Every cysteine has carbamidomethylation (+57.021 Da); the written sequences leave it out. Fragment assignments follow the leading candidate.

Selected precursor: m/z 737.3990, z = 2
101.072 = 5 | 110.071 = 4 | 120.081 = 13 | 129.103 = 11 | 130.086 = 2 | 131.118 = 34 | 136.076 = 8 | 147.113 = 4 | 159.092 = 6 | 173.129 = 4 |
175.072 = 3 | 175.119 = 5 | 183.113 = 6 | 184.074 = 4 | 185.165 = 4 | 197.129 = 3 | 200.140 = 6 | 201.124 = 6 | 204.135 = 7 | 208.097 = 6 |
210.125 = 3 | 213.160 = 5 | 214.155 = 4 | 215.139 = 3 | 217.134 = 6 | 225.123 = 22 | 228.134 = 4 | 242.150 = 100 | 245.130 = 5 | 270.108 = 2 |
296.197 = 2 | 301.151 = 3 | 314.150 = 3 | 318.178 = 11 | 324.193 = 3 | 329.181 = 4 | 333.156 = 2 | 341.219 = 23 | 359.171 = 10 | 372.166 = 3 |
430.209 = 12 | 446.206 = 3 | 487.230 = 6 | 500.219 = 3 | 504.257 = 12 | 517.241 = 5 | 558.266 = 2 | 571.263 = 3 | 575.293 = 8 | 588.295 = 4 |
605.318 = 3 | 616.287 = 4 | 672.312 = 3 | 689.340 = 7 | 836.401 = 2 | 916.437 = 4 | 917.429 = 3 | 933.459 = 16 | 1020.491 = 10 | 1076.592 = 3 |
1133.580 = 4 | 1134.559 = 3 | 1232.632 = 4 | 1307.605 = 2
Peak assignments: b2 = 242.150 | b3 = 341.219 | b2-NH3 = 225.123 | y8 = 933.459 | immonium F = 120.081 | int. PFNA = 430.209 | y4 = 504.257 | y1-H2O = 129.103 | y3 = 318.178 | y9 = 1020.491 | int. PFN = 359.171 | y5 = 575.293 | y2 = 204.135 | y6 = 689.340 | int. PF-CO = 217.134 | int. QV-CO = 200.140 | immonium W = 159.092 | y4-NH3 = 487.230 | int. LS-H2O = 183.113 | int. LS = 201.124 | immonium Q = 101.072 | int. PF = 245.130 | int. VL = 213.160 | y8-NH3 = 916.437 | int. VL-CO = 185.165 | y10 = 1133.580 | int. QV = 228.134 | int. PFNAW = 616.287 | a2 = 214.155 | y1 = 147.113 | int. LS-CO = 173.129 | y3-NH3 = 301.151 | int. NAW = 372.166 | b3-NH3 = 324.193 | int. SPFN = 446.206 | y6-NH3 = 672.312 | y1-NH3 = 130.086 | y7 = 836.401 | int. FNA = 333.156 | y5-NH3 = 558.266
Possible sequences:
* LQVLSPFNAWNGK, 99%
PTMs: none
Molecular formula: C69H104N18O18
Calculated monoisotopic mass: 1472.7776 Da
Explained intensity: 76%
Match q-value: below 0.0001
Precursor neutral mass: 1472.783 Da

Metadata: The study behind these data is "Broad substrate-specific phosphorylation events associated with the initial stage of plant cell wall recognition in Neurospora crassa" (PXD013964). Source species: Neurospora crassa. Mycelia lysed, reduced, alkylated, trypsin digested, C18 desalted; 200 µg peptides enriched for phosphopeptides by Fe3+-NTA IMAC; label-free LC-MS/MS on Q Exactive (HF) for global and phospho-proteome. Recorded for this sample: strain: FGSC 2489; genotype: wild type; medium: Vogel's salts, pre-grown on 2% sucrose; treatment: D-galacturonic acid + L-rhamnose; dose: 1 mM each; time: 2 minute. Digestion of the proteins employed trypsin.